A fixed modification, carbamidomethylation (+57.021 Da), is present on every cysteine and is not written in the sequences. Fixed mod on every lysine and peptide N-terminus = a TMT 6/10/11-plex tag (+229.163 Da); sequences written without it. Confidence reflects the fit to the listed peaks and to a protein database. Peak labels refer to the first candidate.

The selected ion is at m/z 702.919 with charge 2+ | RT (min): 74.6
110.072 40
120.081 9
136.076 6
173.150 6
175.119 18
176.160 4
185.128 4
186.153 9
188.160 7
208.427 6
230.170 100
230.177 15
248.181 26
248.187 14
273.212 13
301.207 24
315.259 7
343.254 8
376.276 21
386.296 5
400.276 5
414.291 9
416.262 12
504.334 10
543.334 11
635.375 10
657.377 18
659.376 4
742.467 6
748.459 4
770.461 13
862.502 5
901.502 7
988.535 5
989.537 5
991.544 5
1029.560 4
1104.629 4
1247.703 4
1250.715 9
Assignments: y1 376.28; y2 504.33; y3 635.38; y4 748.46; y5 862.50; y6 991.54; y7 1104.63; b1 301.21; b2 414.29; b3 543.33; b4 657.38; b5 770.46; b6 901.50; b7 1029.56; a1 273.21; a2 386.30; a5 742.47; whole tag 230.17
Interpretation: AIENLMQK, probability 99%
Modified residues: only the fixed ones | Backbone bonds with an ion: 7 of 7 | Observed mass: 1403.823 Da | Order not fixed by the main ion series: none

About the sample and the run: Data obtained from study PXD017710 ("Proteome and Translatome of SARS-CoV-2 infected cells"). The sample was obtained from Homo sapiens. Sample conditions: run type: fraction series; material: cells; fraction: 6. Protein digestion was performed with trypsin. The measurements used Q Exactive HF as the mass spectrometer and HCD for fragmentation.